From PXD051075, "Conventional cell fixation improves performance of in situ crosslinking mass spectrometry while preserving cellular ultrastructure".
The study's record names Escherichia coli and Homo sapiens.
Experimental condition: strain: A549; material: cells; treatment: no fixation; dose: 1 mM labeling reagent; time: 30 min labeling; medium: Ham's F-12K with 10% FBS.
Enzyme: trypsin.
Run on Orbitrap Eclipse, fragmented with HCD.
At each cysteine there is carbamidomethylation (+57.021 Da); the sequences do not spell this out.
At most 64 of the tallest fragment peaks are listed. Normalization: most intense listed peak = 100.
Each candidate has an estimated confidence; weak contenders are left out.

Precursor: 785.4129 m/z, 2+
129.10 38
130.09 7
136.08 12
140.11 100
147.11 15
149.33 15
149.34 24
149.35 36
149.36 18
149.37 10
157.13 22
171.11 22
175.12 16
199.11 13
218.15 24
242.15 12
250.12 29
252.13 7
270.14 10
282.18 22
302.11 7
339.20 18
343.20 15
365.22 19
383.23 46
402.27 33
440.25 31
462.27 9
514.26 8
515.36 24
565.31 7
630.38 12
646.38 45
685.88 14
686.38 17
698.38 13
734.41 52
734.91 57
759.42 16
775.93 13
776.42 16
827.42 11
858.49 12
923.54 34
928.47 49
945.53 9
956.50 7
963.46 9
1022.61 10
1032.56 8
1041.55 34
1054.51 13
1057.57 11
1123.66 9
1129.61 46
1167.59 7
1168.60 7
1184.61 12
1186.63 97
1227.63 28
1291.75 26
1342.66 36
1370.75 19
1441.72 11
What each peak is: 175.12 [y1 +R]; 514.26 [y4 +MHA]; 698.38 [y5 +K(+56.03)]; 827.42 [y6 +E]; 928.47 [y7 +T]; 1041.55 [y8 +L]; 1227.63 [y9 +W]; 1342.66 [y10 +D]; 1441.72 [y11 +V]; 343.20 [b3 +KVD]
Putative peptide: KVDWLTEK(+56.03)MHAR [90%]
Precursor mass error: -1.3 ppm
Intensity explained: 15%
Measured neutral mass: 1568.811 Da
Stretches of unproven order: M9-A11